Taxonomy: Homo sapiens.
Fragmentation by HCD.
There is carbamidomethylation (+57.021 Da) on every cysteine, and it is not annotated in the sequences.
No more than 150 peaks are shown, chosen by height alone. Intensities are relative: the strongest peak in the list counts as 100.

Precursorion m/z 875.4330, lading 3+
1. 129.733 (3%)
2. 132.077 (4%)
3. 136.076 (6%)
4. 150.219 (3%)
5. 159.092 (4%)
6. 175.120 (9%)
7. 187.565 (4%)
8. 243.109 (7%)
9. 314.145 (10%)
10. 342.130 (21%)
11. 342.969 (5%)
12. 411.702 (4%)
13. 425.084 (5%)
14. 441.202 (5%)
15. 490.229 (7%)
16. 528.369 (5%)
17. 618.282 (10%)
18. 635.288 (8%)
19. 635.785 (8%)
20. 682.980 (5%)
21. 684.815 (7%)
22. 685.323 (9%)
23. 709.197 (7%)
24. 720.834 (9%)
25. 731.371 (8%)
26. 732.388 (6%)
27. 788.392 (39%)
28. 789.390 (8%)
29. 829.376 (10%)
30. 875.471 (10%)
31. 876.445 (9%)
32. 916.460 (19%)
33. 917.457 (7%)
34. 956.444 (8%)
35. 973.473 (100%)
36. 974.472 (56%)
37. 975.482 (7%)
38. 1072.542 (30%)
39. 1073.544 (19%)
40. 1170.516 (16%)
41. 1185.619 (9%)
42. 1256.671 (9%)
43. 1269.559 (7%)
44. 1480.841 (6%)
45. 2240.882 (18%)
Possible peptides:
1) NQAEGDLTPDEVVALVGQGLQEGER (almost certain, 99%)
PTMs: none
Chemical formula: C109H178N32O43
Calculated mass: 2623.2726 Da
Mass error: +1.8 ppm
Cleavages seen: 15 of 24
Assigned peaks:
175.120  y1
490.229  y4
618.282  y5
731.371  y6
788.392  y7
916.460  y8
973.473  y9
1072.542  y10
1185.619  y11
1256.671  y12
243.109  b2
314.145  b3
829.376  b8
1170.516  b11
1269.559  b12
956.444  y9-NH3
342.130  int(PDE)
441.202  int(PDEV)
789.390  y7 M+1
917.457  y8 M+1
974.472  y9 M+1
975.482  y9 M+2
1073.544  y10 M+1